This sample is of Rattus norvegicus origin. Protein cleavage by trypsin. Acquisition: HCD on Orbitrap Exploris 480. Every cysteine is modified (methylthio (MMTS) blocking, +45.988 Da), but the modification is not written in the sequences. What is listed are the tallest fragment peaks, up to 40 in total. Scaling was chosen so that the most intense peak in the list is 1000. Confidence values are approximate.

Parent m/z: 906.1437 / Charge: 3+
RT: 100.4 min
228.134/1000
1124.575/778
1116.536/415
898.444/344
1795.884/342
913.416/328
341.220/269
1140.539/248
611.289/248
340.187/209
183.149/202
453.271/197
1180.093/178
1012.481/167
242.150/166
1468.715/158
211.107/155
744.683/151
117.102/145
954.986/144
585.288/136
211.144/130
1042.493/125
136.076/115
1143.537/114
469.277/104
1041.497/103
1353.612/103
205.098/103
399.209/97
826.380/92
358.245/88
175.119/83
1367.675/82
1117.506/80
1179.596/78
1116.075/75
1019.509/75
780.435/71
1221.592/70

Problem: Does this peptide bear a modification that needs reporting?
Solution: No.

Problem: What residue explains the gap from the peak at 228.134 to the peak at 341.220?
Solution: Peak-to-peak difference 113.086; matches leucine or isoleucine (L/I), residue mass 113.084.

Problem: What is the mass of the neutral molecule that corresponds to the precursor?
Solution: The m/z less the proton mass (1.00728), all multiplied by 3, is 2715.409 Da.

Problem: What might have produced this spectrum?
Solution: VQIQPLELPMVTNIQVSSQPDSHR
Posterior probability: 0.99

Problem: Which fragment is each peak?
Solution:
y1+: 175.119
PL-CO internal: 183.149
b2-NH3+: 211.107
PL internal: 211.144
b2+: 228.134
QI internal: 242.150
PLE internal: 340.187
b3+: 341.220
y3+: 399.209
PLEL internal: 453.271
b4+: 469.277
y5+: 611.289
y7+: 826.380
y16++: 898.444
y8+: 913.416
y17++: 954.986
y9+: 1012.481
y18++: 1019.509
y20++: 1124.575
y10+: 1140.539
y21-H2O++: 1179.596
y21-NH3++: 1180.093
y12+: 1367.675
y13+: 1468.715
y16+: 1795.884

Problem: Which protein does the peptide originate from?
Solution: Interferon-induced protein 35 (Ifi35, F7FJL7), residues 111 to 134.

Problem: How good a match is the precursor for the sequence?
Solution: Error +2.9 ppm vs. calculated m/z 906.1411.

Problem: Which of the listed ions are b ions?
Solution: b2, b3 and b4.

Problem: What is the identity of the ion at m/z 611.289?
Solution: At m/z 611.289: y5+, corresponding to the last 5 residues (PDSHR), charge 1+.